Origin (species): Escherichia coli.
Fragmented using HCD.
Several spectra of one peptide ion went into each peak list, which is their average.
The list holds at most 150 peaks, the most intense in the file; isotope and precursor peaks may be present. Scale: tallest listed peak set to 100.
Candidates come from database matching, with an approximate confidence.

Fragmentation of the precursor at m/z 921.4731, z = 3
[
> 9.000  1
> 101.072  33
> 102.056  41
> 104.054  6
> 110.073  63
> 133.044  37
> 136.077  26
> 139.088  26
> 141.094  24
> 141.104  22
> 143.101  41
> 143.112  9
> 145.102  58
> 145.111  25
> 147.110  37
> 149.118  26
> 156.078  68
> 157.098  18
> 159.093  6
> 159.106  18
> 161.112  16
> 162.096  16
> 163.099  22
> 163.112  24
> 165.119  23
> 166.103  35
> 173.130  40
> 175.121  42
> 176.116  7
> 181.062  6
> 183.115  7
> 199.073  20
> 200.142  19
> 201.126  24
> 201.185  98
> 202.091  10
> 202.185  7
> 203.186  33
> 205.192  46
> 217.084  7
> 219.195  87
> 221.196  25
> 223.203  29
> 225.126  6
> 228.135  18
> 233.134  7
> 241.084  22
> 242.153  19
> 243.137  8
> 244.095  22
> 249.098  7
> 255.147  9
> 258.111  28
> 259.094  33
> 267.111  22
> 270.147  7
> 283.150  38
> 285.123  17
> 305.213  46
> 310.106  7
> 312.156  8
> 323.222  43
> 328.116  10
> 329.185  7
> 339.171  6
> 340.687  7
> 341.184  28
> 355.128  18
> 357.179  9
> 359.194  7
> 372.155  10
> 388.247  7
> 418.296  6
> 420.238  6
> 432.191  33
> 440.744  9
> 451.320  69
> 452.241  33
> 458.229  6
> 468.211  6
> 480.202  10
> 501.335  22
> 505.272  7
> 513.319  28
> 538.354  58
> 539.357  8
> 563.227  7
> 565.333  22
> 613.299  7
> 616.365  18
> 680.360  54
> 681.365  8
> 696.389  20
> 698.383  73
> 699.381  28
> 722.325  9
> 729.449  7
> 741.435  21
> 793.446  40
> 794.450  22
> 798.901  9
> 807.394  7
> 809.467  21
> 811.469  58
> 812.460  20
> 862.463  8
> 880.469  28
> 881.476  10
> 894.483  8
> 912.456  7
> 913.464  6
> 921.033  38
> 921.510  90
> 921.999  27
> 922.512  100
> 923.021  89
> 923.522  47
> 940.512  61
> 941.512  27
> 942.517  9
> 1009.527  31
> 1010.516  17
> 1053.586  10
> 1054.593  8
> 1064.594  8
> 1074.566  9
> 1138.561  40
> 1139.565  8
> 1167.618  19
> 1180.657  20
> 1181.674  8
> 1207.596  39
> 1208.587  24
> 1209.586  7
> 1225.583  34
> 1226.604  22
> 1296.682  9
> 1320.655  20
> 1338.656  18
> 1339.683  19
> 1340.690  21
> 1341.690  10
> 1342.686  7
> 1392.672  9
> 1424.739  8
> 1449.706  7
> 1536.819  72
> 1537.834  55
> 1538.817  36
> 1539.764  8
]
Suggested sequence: (+304.21)-M(+15.99)IDLSEESLQENIEIC(+57.02)SK(+304.21) (99%)
PTMs: an iTRAQ 8-plex tag on the N-terminus, oxidation on M1, carbamidomethylation on C16 and an iTRAQ 8-plex tag on K18
Molecular formula: C102[13C]14H196N28[15N]2O42S2
Matched intensity: 35%
Backbone bonds with an ion: 17 of 17
Ions assigned: 101.072 -> Imm-Q, 102.056 -> Imm-E, 104.054 -> Imm-M, 133.044 -> Imm-C(cam), 305.213 -> tag ion, 329.185 -> internal SLQ, 339.171 -> internal ENI-H2O, 340.687 -> y3-H2O^2, 341.184 -> y3-NH3^2, 357.179 -> internal ENI, 372.155 -> internal QEN, 451.320 -> y1, 452.241 -> b1, 458.229 -> internal ESLQ, 501.335 -> b2-CH4SO, 538.354 -> y2, 539.357 -> y2+i, 565.333 -> b2, 616.365 -> b3-CH4SO, 680.360 -> b3, 681.365 -> b3+i, 698.383 -> y3, 699.381 -> y3+i, 729.449 -> b4-CH4SO, 793.446 -> b4, 794.450 -> b4+i, 811.469 -> y4, 812.460 -> y4+i, 862.463 -> b5-H2O, 880.469 -> b5, 881.476 -> b5+i, 940.512 -> y5, 941.512 -> y5+i, 942.517 -> y5+2i, 1009.527 -> b6, 1010.516 -> b6+i, 1053.586 -> y6, 1054.593 -> y6+i, 1074.566 -> b7-CH4SO, 1138.561 -> b7, 1139.565 -> b7+i, 1167.618 -> y7, 1207.596 -> b8-H2O, 1208.587 -> b8-H2O+i, 1209.586 -> b8-H2O+2i, 1225.583 -> b8, 1226.604 -> b8+i, 1296.682 -> y8, 1320.655 -> b9-H2O, 1338.656 -> b9, 1424.739 -> y9, 1449.706 -> b10-NH3